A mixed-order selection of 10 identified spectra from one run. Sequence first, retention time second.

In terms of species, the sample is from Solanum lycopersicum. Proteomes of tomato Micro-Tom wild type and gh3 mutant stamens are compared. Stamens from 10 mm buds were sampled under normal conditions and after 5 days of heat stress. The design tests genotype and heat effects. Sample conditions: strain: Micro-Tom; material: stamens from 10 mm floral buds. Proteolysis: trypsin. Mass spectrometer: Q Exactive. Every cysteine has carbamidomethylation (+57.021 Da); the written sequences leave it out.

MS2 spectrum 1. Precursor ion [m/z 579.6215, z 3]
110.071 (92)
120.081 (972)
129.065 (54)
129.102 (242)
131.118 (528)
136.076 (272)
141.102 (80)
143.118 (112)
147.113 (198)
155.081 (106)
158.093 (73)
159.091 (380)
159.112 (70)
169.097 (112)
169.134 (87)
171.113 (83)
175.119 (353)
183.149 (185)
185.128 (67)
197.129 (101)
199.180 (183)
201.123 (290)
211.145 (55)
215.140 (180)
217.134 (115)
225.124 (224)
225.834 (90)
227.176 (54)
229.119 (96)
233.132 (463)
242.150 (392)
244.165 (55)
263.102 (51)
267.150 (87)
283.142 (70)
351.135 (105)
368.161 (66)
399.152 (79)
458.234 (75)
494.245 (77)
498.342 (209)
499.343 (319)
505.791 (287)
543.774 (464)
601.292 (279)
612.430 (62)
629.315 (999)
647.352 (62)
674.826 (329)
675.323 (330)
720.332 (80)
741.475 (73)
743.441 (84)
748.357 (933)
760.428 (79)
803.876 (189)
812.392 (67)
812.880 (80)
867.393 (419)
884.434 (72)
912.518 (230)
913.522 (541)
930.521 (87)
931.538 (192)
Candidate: LQFFDVSRDPNWGR (prob. 0.99)
Fragment matches:
175.119	y1+
629.315	y5+
494.245	y8++
543.774	y9++
601.292	y10++
674.826	y11++
748.357	y12++
812.392	y13++
242.150	b2+
158.093	y1-NH3+
803.876	y13-NH3++
225.124	b2-NH3+
263.102	FD internal
458.234	DVSR internal
120.081	imm(F)
159.091	imm(W)
675.323	y11++ isotope
Elution time: 75.2 minutes

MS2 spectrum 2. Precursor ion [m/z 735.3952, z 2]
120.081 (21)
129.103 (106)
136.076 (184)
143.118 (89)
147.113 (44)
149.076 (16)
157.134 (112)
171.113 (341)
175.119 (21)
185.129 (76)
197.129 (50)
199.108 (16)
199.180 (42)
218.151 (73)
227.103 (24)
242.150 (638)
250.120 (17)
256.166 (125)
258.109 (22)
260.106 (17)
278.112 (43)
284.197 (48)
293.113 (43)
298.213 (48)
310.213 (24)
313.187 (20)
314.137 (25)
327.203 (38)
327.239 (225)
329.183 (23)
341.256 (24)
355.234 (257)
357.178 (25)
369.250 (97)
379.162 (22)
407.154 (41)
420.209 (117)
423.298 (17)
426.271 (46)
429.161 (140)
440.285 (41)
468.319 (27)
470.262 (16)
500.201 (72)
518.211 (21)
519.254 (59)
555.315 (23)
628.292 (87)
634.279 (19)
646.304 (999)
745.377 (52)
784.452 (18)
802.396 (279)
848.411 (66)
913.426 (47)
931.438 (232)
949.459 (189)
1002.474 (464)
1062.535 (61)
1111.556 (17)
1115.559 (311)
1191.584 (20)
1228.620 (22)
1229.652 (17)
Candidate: VAAIIAEGVPESDAK (prob. 0.99)
Fragment matches:
147.113	y1+
218.151	y2+
420.209	y4+
646.304	y6+
745.377	y7+
802.396	y8+
931.438	y9+
1002.474	y10+
1115.559	y11+
171.113	b2+
242.150	b3+
355.234	b4+
468.319	b5+
129.103	y1-H2O+
628.292	y6-H2O+
913.426	y9-H2O+
143.118	a2+
327.239	a4+
157.134	AI-CO internal
185.129	AI internal
197.129	VP internal
199.108	PE-CO internal
227.103	PE internal
256.166	AAI internal
258.109	AEG internal
298.213	AII internal
314.137	PES internal
357.178	AEGV internal
369.250	AAII internal
429.161	PESD internal
500.201	PESDA internal
Further peaks fit a co-eluting peptide: GGYEITITDASEGR/2 at m/z 734.85, with y1+ 175.119, b3+ 278.112, b4+ 407.154, y5+ 519.254, y6+ 634.279, y8+ 848.411, y9+ 949.459, y11+ 1191.584
Elution time: 55.7 minutes

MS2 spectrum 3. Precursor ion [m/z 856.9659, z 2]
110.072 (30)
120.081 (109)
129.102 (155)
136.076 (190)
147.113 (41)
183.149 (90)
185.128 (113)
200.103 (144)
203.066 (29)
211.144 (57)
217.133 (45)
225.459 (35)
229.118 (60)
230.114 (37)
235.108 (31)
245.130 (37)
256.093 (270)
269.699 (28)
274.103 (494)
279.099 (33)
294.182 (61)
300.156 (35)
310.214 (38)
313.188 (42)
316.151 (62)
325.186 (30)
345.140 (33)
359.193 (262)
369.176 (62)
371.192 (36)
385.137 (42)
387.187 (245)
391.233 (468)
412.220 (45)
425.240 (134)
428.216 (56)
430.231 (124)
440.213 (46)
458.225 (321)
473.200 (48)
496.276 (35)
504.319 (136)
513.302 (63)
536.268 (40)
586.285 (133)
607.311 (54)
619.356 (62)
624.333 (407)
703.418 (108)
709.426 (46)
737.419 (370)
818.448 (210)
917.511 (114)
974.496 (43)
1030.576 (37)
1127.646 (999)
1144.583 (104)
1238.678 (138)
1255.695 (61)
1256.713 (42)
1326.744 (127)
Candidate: ASDLAQPLVDAQIPFK (prob. 0.99)
Fragment matches:
147.113	y1+
294.182	y2+
391.233	y3+
504.319	y4+
703.418	y6+
818.448	y7+
917.511	y8+
1127.646	y10+
1255.695	y11+
1326.744	y12+
274.103	b3+
387.187	b4+
458.225	b5+
586.285	b6+
129.102	y1-H2O+
1238.678	y11-NH3+
619.356	y11-H2O++
256.093	b3-H2O+
369.176	b4-H2O+
440.213	b5-H2O+
359.193	a4+
430.231	a5+
183.149	PL-CO internal
185.128	LA internal
200.103	AQ internal
203.066	SD internal
211.144	PL internal
217.133	PF-CO internal
229.118	DL internal
245.130	PF internal
300.156	DLA internal
310.214	PLV internal
313.188	LAQ internal
316.151	SDL internal
425.240	PLVD internal
428.216	DLAQ internal
496.276	PLVDA internal
624.333	PLVDAQ internal
120.081	imm(F)
Elution time: 82.4 minutes

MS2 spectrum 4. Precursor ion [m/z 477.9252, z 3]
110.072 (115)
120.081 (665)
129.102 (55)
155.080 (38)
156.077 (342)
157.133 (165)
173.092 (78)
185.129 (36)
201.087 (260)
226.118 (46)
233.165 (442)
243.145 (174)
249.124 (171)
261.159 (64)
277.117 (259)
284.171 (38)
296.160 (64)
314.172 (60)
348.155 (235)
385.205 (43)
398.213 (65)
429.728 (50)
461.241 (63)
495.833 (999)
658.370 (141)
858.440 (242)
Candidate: LFEAIAEFINKH (prob. 0.99)
Fragment matches:
156.077	y1+
284.171	y2+
398.213	y3+
658.370	y5+
858.440	y7+
429.728	y7++
261.159	b2+
461.241	b4+
385.205	y6-H2O++
243.145	b2-H2O+
233.165	a2+
157.133	AI-CO internal
173.092	EA-CO internal
185.129	AI internal
201.087	EA internal
249.124	FE-CO internal
277.117	FE internal
296.160	EAI-H2O internal
314.172	EAI internal
348.155	FEA internal
110.072	imm(H)
120.081	imm(F)
Elution time: 92.7 minutes

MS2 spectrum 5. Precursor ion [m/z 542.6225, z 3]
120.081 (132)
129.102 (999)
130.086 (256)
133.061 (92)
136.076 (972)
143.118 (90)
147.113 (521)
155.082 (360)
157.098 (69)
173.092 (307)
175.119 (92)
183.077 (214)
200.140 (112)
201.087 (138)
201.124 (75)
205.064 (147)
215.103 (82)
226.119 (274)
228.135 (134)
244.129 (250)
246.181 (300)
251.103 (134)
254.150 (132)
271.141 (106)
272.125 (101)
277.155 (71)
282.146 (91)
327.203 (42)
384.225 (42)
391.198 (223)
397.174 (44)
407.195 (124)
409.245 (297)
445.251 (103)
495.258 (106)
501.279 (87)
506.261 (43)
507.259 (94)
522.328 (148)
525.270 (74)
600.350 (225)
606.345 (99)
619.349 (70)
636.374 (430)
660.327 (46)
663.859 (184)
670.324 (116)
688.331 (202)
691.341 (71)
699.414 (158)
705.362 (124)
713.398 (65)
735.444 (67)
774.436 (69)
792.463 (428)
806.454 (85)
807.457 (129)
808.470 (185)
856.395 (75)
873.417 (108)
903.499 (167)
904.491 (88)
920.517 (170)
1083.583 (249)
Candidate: EAVDKYQGVNLYVK (prob. 0.99)
Fragment matches:
147.113	y1+
246.181	y2+
409.245	y3+
522.328	y4+
636.374	y5+
735.444	y6+
792.463	y7+
920.517	y8+
1083.583	y9+
606.345	y10++
663.859	y11++
713.398	y12++
201.087	b2+
129.102	y1-H2O+
130.086	y1-NH3+
619.349	y5-NH3+
903.499	y8-NH3+
183.077	b2-H2O+
282.146	b3-H2O+
397.174	b4-H2O+
525.270	b5-H2O+
688.331	b6-H2O+
873.417	b8-H2O+
173.092	a2+
157.098	GV internal
200.140	NL-CO internal
215.103	VD internal
228.135	NL internal
244.129	DK internal
271.141	GVN internal
277.155	LY internal
327.203	VNL internal
384.225	GVNL internal
391.198	NLY internal
407.195	DKY internal
506.261	VDKY internal
136.076	imm(Y)
Elution time: 53.9 minutes

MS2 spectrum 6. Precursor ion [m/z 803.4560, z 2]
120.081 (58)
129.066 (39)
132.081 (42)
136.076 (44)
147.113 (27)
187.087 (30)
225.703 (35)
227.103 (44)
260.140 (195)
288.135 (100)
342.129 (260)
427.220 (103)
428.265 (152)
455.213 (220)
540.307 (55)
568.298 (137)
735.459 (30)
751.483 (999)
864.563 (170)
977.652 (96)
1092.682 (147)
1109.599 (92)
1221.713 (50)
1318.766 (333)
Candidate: TWPEDLLPLIPVGR (prob. 0.99)
Fragment matches:
428.265	y4+
751.483	y7+
864.563	y8+
977.652	y9+
1092.682	y10+
1221.713	y11+
1318.766	y12+
288.135	b2+
260.140	a2+
227.103	PE internal
342.129	PED internal
455.213	PEDL internal
568.298	PEDLL internal
Elution time: 111.2 minutes

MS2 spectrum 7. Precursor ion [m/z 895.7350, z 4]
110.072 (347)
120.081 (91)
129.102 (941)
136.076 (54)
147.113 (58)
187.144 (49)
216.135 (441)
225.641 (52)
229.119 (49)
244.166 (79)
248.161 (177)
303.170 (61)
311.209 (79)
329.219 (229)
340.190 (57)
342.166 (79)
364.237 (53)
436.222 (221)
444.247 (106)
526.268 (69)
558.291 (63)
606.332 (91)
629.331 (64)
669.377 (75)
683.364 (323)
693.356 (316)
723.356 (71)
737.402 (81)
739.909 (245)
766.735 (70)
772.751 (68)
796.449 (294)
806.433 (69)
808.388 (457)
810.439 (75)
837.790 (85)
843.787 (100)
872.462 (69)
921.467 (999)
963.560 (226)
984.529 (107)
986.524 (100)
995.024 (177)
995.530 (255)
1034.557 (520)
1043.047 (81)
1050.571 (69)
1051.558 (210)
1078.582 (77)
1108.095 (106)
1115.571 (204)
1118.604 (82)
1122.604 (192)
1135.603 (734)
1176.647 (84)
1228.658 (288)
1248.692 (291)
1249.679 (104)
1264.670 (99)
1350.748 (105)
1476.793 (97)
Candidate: SKLDGQPELFIHIIPDKANNTLTIIDSGIGMTK (prob. 0.99)
Fragment matches:
147.113	y1+
248.161	y2+
436.222	y4+
606.332	y6+
693.356	y7+
808.388	y8+
921.467	y9+
1034.557	y10+
1135.603	y11+
1248.692	y12+
995.024	y19++
1051.558	y20++
1108.095	y21++
1176.647	y22++
984.529	y27+++
216.135	b2+
329.219	b3+
444.247	b4+
629.331	b6+
1115.571	b10+
558.291	b10++
1228.658	b11+
683.364	b12++
739.909	b13++
796.449	b14++
129.102	y1-H2O+
986.524	y19-NH3++
1043.047	y20-NH3++
311.209	b3-H2O+
1050.571	b19-NH3++
1264.670	b23-H2O++
229.119	LD internal
340.190	PEL internal
364.237	IHI internal
737.402	PELFIH internal
110.072	imm(H)
120.081	imm(F)
995.530	y19++ isotope
Elution time: 95.3 minutes

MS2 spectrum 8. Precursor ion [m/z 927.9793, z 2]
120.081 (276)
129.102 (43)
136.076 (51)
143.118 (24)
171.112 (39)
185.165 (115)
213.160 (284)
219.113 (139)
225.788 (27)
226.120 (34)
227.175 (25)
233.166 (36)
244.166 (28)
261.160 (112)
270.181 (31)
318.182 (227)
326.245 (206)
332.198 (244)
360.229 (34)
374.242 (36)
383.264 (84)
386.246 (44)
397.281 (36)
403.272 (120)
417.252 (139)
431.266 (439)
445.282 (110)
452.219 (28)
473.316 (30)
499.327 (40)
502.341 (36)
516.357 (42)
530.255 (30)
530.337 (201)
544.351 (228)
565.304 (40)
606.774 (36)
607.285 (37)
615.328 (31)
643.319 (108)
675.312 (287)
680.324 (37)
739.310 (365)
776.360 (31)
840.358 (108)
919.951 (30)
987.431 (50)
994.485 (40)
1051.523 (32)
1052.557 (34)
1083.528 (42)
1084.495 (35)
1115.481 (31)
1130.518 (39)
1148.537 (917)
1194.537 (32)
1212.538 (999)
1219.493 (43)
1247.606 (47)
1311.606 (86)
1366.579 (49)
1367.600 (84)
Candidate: VIIFAVPGAFTPTCSM(ox)K (prob. 0.99)
Fragment matches:
739.310	y6+
840.358	y7+
987.431	y8+
1115.481	y10+
1212.538	y11+
606.774	y11++
1311.606	y12+
213.160	b2+
326.245	b3+
473.316	b4+
544.351	b5+
129.102	y1-H2O+
675.312	y6-CH4SO+
776.360	y7-CH4SO+
1148.537	y11-CH4SO+
1194.537	y11-H2O+
1247.606	y12-CH4SO+
185.165	a2+
516.357	a5+
226.120	PGA internal
318.182	FAV internal
332.198	IFA internal
374.242	IIF internal
431.266	IFAV internal
445.282	IIFA internal
120.081	imm(F)
Elution time: 89.9 minutes

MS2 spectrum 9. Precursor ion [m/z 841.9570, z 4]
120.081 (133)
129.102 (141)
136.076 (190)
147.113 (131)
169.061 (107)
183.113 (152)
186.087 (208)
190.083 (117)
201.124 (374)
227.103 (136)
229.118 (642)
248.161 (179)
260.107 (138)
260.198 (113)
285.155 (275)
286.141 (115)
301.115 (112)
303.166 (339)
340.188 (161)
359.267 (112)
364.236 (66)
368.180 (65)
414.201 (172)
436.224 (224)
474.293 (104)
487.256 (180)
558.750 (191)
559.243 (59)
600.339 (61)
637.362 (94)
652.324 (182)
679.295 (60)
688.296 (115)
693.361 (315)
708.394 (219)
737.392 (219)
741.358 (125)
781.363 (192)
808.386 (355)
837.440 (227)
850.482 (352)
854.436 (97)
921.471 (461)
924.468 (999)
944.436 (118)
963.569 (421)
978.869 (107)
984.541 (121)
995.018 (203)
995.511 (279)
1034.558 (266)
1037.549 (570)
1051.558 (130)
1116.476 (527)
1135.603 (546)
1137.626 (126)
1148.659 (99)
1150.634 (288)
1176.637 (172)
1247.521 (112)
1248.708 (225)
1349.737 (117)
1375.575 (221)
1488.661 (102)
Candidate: LDGQPELFIHIIPDKANNTLTIIDSGIGMTK (prob. 0.90)
Fragment matches:
147.113	y1+
248.161	y2+
436.224	y4+
693.361	y7+
808.386	y8+
921.471	y9+
1034.558	y10+
1135.603	y11+
1349.737	y13+
995.018	y19++
1051.558	y20++
1176.637	y22++
984.541	y27+++
229.118	b2+
286.141	b3+
414.201	b4+
129.102	y1-H2O+
995.511	b9-H2O+
201.124	a2+
837.440	precursor-H2O++++
301.115	DGQ internal
340.188	PEL internal
364.236	IHI internal
487.256	PELF internal
600.339	PELFI internal
120.081	imm(F)
Further peaks fit a co-eluting peptide: MVHNGIEYGDMQLISEAYDVLK/3 at m/z 842.40, with y2+ 260.198, y3+ 359.267, y4+ 474.293, b6+ 652.324, y6+ 708.394, b7+ 781.363, y8+ 924.468, b8+ 944.436, y9+ 1037.549, b10+ 1116.476, y10+ 1150.634, b11+ 1247.521, b12+ 1375.575, b13+ 1488.661
Elution time: 99.9 minutes

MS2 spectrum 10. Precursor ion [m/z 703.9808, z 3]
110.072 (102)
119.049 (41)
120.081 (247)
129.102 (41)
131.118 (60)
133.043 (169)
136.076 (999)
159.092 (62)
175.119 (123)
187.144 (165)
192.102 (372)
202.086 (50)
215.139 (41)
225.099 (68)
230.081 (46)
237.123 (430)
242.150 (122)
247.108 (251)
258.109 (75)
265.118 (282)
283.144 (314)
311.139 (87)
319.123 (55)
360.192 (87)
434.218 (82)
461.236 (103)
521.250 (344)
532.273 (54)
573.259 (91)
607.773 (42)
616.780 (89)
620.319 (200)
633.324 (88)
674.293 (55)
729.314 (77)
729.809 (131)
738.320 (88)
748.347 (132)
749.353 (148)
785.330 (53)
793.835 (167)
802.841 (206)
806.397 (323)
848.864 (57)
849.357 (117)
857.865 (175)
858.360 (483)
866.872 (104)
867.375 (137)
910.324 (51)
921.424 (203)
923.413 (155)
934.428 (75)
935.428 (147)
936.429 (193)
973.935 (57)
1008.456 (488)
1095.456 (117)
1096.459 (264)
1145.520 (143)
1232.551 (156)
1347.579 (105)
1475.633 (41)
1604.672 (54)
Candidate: YTIQEQDSHSDWVSCVR (prob. 0.99)
Fragment matches:
175.119	y1+
434.218	y3+
521.250	y4+
620.319	y5+
806.397	y6+
921.424	y7+
1008.456	y8+
1145.520	y9+
573.259	y9++
1232.551	y10+
616.780	y10++
1347.579	y11+
674.293	y11++
1475.633	y12+
738.320	y12++
1604.672	y13+
802.841	y13++
866.872	y14++
923.413	y15++
973.935	y16++
265.118	b2+
607.773	y10-H2O++
729.314	y12-H2O++
729.809	y12-NH3++
793.835	y13-H2O++
857.865	y14-H2O++
858.360	y14-NH3++
247.108	b2-H2O+
360.192	b3-H2O+
237.123	a2+
187.144	TI-CO internal
215.139	TI internal
225.099	SH internal
242.150	IQ internal
258.109	QE internal
110.072	imm(H)
133.043	imm(C(cam))
136.076	imm(Y)
159.092	imm(W)
867.375	y14++ isotope
Further peaks fit a co-eluting peptide: FYCWDTAGQEK/2 at m/z 702.80, with b2+ 311.139, y4+ 461.236, y5+ 532.273, y6+ 633.324, y7+ 748.347, y8+ 934.428
Elution time: 55.4 minutes